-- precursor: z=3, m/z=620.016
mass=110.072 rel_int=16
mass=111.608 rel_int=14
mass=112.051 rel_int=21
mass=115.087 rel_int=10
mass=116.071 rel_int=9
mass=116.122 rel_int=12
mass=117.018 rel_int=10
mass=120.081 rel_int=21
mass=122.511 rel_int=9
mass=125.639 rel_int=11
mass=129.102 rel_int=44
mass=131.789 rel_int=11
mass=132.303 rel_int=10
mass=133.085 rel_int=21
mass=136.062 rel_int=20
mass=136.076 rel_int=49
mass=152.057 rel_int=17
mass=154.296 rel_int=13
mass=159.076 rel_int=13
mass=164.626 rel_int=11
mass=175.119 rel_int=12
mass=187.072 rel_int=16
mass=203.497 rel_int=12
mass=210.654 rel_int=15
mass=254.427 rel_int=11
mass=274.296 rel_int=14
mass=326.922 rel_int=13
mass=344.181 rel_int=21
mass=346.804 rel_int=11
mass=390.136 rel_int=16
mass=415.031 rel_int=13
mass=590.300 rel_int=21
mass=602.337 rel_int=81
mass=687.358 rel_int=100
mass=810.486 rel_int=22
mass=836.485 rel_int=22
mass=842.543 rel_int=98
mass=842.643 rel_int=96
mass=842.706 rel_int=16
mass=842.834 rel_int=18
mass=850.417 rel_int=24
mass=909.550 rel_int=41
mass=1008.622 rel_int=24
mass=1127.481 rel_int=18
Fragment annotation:
687.358	y5
136.076	imm. Y
909.550	b9
1008.622	b10
850.417	y6
810.486	b8
836.485	y14++
590.300	y4
344.181	y5++
187.072	b2
159.076	a2
175.119	y1
Candidates:
#1 GEALGRLLVVYPWTQR (0.90)
Calculated monoisotopic mass: 1857.0261 Da | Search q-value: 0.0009 | Precursor neutral mass: 1857.026 Da | Residues whose order the peaks leave open: G1-E2, A3-L8, W13-Q15

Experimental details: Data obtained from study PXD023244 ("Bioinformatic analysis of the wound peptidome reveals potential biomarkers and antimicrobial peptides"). Organism of origin: Homo sapiens. Sample conditions: material: wound fluid; method: Q Exactive HF-X, label free, data-dependent acquisition. The samples were not digested with a protease.